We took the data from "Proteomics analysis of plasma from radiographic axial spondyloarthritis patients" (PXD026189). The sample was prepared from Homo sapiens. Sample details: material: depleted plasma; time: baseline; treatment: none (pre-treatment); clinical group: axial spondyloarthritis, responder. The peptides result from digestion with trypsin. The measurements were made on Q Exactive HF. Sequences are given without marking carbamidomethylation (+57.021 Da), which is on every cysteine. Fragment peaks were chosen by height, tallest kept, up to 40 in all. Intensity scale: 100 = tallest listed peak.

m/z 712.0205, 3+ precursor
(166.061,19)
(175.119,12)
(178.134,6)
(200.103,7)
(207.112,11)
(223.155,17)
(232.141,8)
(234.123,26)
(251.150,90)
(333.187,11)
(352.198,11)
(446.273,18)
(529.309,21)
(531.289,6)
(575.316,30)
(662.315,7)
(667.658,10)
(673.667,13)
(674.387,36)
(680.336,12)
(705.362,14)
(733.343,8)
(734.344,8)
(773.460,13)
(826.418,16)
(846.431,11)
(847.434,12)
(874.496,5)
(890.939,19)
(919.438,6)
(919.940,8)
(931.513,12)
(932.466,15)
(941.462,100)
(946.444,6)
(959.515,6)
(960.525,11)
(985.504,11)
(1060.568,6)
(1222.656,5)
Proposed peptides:
1. LHTEAQIQEEGTVVELTGR plus an aluminium ion in place of three protons (+23.958 Da), site not determined: 90%
Protein match: Alpha-2-macroglobulin (A2M, P01023)
Residues: 320-338
Observed mass: 2133.040 Da
Interpreted peaks:
| m/z | ion |
|---|---|
| 175.119 | y1 |
| 200.103 | internal AQ |
| 223.155 | a2 |
| 232.141 | y2 |
| 251.150 | b2 |
| 333.187 | y3 |
| 352.198 | b3 |
| 446.273 | y4 |
| 575.316 | y5 |
| 662.315 | b6-H2O |
| 674.387 | y6 |
| 680.336 | b6 |
| 773.460 | y7 |
| 874.496 | y8 |
| 931.513 | y9 |
| 1060.568 | y10 |